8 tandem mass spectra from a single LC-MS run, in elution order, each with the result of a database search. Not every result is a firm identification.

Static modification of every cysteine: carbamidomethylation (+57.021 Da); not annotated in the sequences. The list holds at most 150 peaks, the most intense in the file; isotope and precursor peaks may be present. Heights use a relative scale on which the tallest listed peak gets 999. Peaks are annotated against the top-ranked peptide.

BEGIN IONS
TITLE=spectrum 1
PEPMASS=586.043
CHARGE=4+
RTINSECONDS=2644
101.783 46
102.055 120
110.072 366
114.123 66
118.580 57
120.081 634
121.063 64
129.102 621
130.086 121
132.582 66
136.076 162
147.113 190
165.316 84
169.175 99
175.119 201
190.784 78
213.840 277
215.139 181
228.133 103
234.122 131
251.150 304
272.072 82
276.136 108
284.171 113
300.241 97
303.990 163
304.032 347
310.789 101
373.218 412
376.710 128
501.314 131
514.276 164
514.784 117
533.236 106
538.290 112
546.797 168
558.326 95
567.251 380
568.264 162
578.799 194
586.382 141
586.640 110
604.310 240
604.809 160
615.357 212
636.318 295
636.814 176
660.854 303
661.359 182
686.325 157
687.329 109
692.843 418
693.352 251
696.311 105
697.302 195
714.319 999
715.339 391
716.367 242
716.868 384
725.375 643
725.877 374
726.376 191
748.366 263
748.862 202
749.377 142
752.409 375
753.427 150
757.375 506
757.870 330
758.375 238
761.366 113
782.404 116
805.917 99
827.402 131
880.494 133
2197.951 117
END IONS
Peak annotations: no ion series assigned
Peptide: unknown

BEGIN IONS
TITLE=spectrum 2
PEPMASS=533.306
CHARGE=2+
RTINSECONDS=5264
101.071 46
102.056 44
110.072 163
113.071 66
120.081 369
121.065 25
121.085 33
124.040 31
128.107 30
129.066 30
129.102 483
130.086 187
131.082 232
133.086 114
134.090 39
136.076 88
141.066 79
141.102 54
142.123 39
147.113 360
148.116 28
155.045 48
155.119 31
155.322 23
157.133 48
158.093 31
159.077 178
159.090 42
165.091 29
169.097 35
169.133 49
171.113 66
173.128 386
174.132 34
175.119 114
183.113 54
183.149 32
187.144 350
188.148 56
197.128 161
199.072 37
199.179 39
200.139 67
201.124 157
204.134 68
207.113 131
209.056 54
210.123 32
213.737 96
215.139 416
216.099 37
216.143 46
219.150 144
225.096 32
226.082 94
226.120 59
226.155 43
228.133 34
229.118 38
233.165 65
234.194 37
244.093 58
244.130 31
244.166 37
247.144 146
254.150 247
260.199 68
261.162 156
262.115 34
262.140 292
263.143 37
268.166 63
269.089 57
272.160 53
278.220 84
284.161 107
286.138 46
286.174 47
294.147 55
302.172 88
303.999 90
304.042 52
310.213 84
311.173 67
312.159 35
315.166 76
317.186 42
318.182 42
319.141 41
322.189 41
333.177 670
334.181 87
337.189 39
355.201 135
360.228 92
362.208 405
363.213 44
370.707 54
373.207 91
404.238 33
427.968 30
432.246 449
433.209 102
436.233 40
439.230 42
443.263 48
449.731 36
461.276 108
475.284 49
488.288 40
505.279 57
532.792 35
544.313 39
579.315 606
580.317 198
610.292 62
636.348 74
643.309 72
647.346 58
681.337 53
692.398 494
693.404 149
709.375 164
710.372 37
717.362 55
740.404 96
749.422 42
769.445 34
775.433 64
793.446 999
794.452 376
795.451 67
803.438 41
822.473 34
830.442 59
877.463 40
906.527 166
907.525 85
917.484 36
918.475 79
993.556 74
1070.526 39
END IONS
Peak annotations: no ion series assigned
Peptide: unknown

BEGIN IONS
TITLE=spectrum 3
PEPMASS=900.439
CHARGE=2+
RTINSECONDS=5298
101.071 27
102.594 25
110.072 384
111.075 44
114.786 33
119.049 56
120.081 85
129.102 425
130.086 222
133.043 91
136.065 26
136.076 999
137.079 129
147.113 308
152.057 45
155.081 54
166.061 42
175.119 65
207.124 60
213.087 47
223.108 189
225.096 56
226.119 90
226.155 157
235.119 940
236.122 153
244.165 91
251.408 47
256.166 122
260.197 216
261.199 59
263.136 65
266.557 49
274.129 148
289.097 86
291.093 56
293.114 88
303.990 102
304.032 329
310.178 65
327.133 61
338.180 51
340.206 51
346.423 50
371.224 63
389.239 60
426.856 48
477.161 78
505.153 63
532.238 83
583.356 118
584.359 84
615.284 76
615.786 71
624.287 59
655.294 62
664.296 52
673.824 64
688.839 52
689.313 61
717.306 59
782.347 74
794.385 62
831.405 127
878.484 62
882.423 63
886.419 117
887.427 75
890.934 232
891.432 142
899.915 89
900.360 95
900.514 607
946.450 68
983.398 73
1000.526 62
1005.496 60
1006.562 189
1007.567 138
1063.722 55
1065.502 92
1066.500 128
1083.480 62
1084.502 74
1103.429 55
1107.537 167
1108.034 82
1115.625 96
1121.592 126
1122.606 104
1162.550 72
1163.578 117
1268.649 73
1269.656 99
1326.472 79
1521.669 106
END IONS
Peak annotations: no ion series assigned
Peptide: no confident match

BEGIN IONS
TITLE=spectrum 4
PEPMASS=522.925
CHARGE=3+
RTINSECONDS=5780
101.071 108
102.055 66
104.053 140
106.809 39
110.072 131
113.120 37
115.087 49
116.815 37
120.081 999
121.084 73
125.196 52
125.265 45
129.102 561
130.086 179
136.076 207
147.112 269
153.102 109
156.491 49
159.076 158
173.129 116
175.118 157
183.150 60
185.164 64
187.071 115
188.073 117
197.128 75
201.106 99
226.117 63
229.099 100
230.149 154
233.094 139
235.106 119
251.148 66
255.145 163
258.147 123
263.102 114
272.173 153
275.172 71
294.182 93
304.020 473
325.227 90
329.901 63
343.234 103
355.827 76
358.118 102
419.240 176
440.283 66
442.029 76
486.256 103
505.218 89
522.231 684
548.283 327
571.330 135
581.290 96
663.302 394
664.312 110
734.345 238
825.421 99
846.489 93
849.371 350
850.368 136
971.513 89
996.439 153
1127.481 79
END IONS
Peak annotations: no ion series assigned
Peptide: none found

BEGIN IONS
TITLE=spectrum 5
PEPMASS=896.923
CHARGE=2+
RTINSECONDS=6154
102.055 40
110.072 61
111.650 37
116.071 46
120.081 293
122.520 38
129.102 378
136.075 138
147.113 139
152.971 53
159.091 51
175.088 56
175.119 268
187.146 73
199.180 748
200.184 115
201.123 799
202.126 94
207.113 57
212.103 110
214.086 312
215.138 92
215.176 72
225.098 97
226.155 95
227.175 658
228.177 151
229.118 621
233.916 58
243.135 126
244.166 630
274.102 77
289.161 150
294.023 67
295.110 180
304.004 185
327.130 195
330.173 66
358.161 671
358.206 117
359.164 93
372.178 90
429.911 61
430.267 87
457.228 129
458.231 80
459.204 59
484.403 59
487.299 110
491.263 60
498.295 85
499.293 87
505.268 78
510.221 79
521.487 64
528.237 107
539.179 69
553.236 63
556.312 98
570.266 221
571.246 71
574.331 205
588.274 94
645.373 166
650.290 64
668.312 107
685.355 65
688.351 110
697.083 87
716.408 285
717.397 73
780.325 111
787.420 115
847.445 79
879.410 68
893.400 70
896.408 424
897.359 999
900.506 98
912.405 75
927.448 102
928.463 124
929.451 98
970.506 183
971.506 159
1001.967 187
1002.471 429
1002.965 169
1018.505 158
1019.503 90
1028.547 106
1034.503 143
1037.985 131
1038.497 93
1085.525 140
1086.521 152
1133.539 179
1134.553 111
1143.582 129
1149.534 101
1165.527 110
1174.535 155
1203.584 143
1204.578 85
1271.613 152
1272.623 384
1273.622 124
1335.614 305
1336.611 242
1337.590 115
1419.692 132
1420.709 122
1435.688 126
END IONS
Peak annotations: no ion series assigned
Peptide: unassigned
Some peaks fit a peptide that may have been co-isolated: IIFM[Oxidation]EDGAIVEESVPK [z=2] - y1 147.113, b2 227.175, y2 244.166, y4 430.267, y6 688.351, y7 787.420, y8 900.506, y11 1143.582

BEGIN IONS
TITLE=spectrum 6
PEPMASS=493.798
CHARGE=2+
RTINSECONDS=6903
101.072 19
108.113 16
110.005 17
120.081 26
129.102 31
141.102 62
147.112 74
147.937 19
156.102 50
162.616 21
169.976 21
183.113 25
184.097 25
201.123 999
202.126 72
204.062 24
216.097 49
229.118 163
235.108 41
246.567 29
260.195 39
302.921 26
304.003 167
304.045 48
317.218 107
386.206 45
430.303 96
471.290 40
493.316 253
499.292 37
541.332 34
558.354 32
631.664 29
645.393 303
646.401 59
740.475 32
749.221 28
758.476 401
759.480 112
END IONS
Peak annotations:
m/z 129.102: y1-18
m/z 147.112: y1
m/z 183.113: b2-17
m/z 260.195: y2
m/z 317.218: y3
m/z 430.303: y4
Peptide: KALEDLGLK
Confidence: favoured

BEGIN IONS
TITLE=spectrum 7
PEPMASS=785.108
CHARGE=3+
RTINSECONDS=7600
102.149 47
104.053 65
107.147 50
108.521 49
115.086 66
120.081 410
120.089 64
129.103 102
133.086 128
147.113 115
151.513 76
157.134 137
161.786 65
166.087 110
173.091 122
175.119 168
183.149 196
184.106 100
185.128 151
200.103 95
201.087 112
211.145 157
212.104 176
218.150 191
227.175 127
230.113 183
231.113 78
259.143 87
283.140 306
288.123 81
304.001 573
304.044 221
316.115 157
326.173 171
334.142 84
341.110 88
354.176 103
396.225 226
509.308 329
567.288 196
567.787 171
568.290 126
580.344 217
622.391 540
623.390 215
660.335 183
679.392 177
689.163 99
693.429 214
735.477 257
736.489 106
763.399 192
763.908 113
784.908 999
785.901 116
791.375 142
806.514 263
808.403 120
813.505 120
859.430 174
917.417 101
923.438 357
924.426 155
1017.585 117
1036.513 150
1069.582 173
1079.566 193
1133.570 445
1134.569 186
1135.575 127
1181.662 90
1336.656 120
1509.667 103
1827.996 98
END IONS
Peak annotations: no ion series assigned
Peptide: unassigned

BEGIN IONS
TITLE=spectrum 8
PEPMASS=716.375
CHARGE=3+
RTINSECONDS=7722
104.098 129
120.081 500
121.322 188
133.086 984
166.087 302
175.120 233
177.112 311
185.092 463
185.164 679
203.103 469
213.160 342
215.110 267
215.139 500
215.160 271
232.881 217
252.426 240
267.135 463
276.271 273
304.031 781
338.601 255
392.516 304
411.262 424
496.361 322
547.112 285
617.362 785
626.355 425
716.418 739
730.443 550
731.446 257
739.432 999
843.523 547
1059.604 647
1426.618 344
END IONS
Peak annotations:
m/z 175.120: y1
m/z 617.362: y5
m/z 730.443: y6
m/z 731.446: y6 13C
m/z 843.523: y7
m/z 1059.604: y9
Peptide: EDVSNLTESISELLSLIER
Confidence: probable
Molecular formula: C91H155N23O36 | Monoisotopic mass: 2146.1005 Da | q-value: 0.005 | From protein: Methyl-accepting chemotaxis protein (HCBAA847_2154, A0AAI8MPM4) | Order not fixed by the main ion series: E1-I10, S11-E12, S15-E18

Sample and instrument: The sample is from Helicobacter cinaedi CCUG 18818 = ATCC BAA-847. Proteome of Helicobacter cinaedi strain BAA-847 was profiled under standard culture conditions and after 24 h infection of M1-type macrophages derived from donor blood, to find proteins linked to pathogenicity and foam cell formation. Sample details: strain: ATCC BAA-847. enzyme=trypsin. Run on Q Exactive HF.